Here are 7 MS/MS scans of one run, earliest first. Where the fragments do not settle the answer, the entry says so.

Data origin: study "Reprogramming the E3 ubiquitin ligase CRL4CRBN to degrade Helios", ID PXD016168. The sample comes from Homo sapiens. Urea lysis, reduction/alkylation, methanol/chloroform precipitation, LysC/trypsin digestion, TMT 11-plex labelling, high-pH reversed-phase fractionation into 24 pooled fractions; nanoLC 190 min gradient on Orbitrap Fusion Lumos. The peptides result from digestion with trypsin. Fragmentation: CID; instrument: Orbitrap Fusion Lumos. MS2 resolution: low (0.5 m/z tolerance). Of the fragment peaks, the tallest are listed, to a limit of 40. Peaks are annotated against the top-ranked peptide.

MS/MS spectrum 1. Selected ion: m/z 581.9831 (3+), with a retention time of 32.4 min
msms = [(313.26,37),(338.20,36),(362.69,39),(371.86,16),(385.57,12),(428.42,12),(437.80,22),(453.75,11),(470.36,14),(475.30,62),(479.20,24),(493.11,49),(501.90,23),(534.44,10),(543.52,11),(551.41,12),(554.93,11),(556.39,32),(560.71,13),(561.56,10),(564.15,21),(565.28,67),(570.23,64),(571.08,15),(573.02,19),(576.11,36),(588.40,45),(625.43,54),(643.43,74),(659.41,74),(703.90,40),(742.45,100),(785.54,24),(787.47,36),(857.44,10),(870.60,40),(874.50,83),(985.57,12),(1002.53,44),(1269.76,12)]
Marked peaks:
m/z 338.20: y2 +YR
m/z 475.30: y3 +H
m/z 588.40: y4 +L
m/z 659.41: y5 +A
m/z 787.47: y6 +Q
m/z 874.50: y7 +S
m/z 437.80: y7^2+
m/z 1002.53: y8 +Q
m/z 501.90: y8^2+
m/z 551.41: y9^2+ +V
m/z 428.42: b2 +[+229.1629]-PT
m/z 556.39: b3 +Q
m/z 643.43: b4 +S
m/z 742.45: b5 +V
m/z 371.86: b5^2+
m/z 870.60: b6 +Q
m/z 479.20: b7^2+ +S
m/z 543.52: b8^2+ +Q
m/z 1269.76: b10 +AL
m/z 703.90: b11^2+ +H
m/z 785.54: b12^2+ +Y
m/z 857.44: y7-NH3
m/z 985.57: y8-NH3
m/z 625.43: b4-H2O
m/z 470.36: b7-H2O^2+
m/z 534.44: b8-H2O^2+
m/z 576.11: precursor-H2O^3+
Suggested sequence: [+229.1629]-PTQSVQSQALHYR, very high
Chemical formula: C73[13C]4H123N22[15N]O23
Bonds covered: 11 of 12
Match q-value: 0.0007
Species: Homo sapiens

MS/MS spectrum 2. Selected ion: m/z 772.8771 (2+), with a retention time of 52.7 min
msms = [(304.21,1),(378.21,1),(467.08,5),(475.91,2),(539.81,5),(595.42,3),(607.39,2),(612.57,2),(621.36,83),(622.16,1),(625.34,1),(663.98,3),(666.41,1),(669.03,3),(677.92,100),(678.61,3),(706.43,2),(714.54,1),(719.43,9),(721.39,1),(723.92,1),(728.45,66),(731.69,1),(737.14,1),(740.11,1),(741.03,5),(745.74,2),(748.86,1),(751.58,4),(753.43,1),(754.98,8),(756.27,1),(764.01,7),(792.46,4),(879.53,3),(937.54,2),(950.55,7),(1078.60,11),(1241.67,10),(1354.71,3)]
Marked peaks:
m/z 595.42: y5
m/z 721.39: b5
m/z 792.46: b6 +A
m/z 879.53: b7 +S
m/z 950.55: b8 +A
m/z 1078.60: b9 +Q
m/z 1241.67: b10 +Y
m/z 1354.71: b11 +I
m/z 764.01: precursor-H2O^2+
Suggested sequence: [+229.1629]-ASGEM[+15.9949]ASAQYITA, high
Chemical formula: C62[13C]4H106N15[15N]O24S
Bonds covered: 7 of 12
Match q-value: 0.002
Species: Homo sapiens

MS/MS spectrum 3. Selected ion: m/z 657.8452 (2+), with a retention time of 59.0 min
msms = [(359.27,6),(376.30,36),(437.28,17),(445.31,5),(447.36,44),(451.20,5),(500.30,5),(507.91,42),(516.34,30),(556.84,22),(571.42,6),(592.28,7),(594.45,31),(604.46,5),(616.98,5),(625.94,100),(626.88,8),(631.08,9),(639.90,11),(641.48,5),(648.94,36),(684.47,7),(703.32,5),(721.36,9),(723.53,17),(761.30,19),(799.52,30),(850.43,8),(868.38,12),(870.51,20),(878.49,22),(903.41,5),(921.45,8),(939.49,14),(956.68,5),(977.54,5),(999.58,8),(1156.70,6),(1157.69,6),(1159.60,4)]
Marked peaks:
m/z 376.30: y1 +K[+229.1629]
m/z 447.36: y2 +A
m/z 594.45: y3 +F
m/z 723.53: y4 +E
m/z 870.51: y5 +M[+15.9949]
m/z 999.58: y6 +E
m/z 500.30: y6^2+
m/z 556.84: y7^2+ +L
m/z 445.31: b4
m/z 592.28: b5 +M[+15.9949]
m/z 721.36: b6 +E
m/z 868.38: b7 +F
m/z 939.49: b8 +A
m/z 359.27: y1-NH3
m/z 703.32: b6-H2O
m/z 850.43: b7-H2O
m/z 921.45: b8-H2O
m/z 648.94: precursor-H2O^2+
Suggested sequence: TTLEM[+15.9949]EFAK[+229.1629], very high
Chemical formula: C55[13C]4H96N11[15N]O19S
Bonds covered: 7 of 8
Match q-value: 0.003
Species: Homo sapiens

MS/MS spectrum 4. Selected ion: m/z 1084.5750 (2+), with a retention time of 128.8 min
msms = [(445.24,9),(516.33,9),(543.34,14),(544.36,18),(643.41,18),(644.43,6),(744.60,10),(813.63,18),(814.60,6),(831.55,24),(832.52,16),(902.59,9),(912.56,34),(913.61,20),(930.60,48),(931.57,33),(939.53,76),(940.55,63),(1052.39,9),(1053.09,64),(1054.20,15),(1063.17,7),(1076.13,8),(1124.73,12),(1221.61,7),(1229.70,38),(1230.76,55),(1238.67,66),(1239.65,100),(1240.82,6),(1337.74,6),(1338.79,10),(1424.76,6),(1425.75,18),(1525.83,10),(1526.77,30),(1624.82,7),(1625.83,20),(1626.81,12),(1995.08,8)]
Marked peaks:
m/z 543.34: y5
m/z 939.53: y9
m/z 1238.67: y12 +PSD
m/z 1337.74: y13 +V
m/z 1424.76: y14 +S
m/z 1525.83: y15 +T
m/z 1624.82: y16 +V
m/z 445.24: b3 +[+229.1629]-GTG
m/z 544.36: b4 +V
m/z 643.41: b5 +V
m/z 744.60: b6 +T
m/z 831.55: b7 +S
m/z 930.60: b8 +V
m/z 1229.70: b11 +PSD
m/z 1625.83: b15
m/z 1221.61: y12-NH3
m/z 912.56: b8-H2O
m/z 516.33: a4
m/z 902.59: a8
m/z 644.43: b5 isotope
m/z 832.52: b7 isotope
m/z 913.61: b8-H2O isotope
m/z 931.57: b8 isotope
m/z 1626.81: b15 isotope
Suggested sequence: [+229.1629]-GTGVVTSVPSDSPD[-18.0106]DIAALR, very low or [+229.1629]-GTGVVTSVPSDSPDD[-18.0106]IAALR, very low or [+229.1629]-GTGVVTSVPSDS[-18.0106]PDDIAALR, very low

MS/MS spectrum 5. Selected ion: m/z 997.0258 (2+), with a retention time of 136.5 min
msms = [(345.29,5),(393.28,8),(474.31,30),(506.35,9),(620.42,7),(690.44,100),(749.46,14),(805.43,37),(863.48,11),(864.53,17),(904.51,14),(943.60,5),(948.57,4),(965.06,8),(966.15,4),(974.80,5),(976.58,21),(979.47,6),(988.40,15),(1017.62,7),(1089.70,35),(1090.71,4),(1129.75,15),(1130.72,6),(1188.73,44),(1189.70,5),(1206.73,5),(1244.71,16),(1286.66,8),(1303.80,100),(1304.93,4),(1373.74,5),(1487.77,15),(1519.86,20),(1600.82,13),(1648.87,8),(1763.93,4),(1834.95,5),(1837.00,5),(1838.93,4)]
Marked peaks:
m/z 345.29: y3 +LGR
m/z 474.31: y4 +E
m/z 690.44: y6 +TD
m/z 805.43: y7 +N[+0.9840]
m/z 904.51: y8 +V
m/z 1017.62: y9 +I
m/z 1244.71: y11 +NL
m/z 1373.74: y12 +E
m/z 1487.77: y13 +N
m/z 1600.82: y14 +I
m/z 393.28: b1 +[+229.1629]-Y
m/z 506.35: b2 +I
m/z 620.42: b3 +N
m/z 749.46: b4 +E
m/z 863.48: b5 +N
m/z 976.58: b6 +L
m/z 1089.70: b7 +I
m/z 1188.73: b8 +V
m/z 1303.80: b9 +N[+0.9840]
m/z 1519.86: b11 +TD
m/z 1648.87: b12 +E
m/z 1286.66: b9-NH3
m/z 948.57: a6
m/z 988.40: precursor-H2O^2+
m/z 1090.71: b7 isotope
m/z 1189.70: b8 isotope
m/z 1304.93: b9 isotope
Suggested sequence: [+229.1629]-YINENLIVN[+0.9840]TDELGR, very high
Chemical formula: C84[13C]4H142N21[15N]O30
Bonds covered: 11 of 14
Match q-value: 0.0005
Species: Homo sapiens

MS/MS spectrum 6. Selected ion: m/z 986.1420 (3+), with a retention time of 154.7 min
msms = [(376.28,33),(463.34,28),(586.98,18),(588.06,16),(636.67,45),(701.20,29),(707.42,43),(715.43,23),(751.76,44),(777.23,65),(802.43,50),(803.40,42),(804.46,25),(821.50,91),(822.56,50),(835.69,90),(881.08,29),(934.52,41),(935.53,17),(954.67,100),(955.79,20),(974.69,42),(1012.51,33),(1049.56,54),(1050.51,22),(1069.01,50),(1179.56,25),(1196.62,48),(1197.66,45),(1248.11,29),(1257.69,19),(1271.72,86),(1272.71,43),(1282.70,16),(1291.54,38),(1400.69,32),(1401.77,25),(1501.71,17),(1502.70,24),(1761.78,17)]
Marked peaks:
m/z 376.28: y1 +K[+229.1629]
m/z 463.34: y2 +S
m/z 707.42: y4 +DE
m/z 821.50: y5 +N
m/z 934.52: y6 +L
m/z 1049.56: y7 +D
m/z 1196.62: y8 +F
m/z 802.43: b5
m/z 586.98: b9^2+
m/z 1271.72: b10 +V
m/z 1400.69: b11 +E
m/z 701.20: b11^2+
m/z 1501.71: b12 +T
m/z 751.76: b12^2+
m/z 881.08: b14^2+ +C[+57.0215]V
m/z 954.67: b15^2+ +F
m/z 1291.54: b21^2+
m/z 1179.56: y8-NH3
m/z 822.56: y5 isotope
m/z 935.53: y6 isotope
m/z 1050.51: y7 isotope
m/z 1197.66: y8 isotope
m/z 1272.71: b10 isotope
m/z 1401.77: b11 isotope
Suggested sequence: [+229.1629]-LGNC[+57.0215]QPSDAVETC[+57.0215]VFDLNDESK[+229.1629], very high
Chemical formula: C118[13C]8H200N30[15N]2O45S2
Bonds covered: 12 of 21
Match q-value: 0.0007
Species: Homo sapiens

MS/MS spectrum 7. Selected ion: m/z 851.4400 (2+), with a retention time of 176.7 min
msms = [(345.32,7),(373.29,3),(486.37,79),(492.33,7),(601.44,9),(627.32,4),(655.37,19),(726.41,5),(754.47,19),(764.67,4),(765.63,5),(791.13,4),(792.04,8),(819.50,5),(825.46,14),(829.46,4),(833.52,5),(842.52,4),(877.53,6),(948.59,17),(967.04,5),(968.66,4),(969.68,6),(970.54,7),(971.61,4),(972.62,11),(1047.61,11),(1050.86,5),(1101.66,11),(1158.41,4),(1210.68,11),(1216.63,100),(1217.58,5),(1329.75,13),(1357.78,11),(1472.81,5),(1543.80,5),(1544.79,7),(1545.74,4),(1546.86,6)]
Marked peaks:
m/z 373.29: y3 +PTR
m/z 486.37: y4 +L
m/z 601.44: y5 +D
m/z 877.53: y7 +FQ[+0.9840]
m/z 948.59: y8 +A
m/z 1047.61: y9 +V
m/z 1210.68: y10 +Y
m/z 1357.78: y11 +F
m/z 345.32: b1 +[+229.1629]-D
m/z 492.33: b2 +F
m/z 655.37: b3 +Y
m/z 754.47: b4 +V
m/z 825.46: b5 +A
m/z 972.62: b6 +F
m/z 1101.66: b7 +Q[+0.9840]
m/z 1216.63: b8 +D
m/z 1329.75: b9 +L
m/z 627.32: a3
m/z 726.41: a4
m/z 842.52: precursor-H2O^2+
m/z 1217.58: b8 isotope
Suggested sequence: [+229.1629]-DFYVAFQ[+0.9840]DLPTR, very high
Chemical formula: C77[13C]4H117N16[15N]O23
Bonds covered: 9 of 11
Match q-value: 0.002
Species: Homo sapiens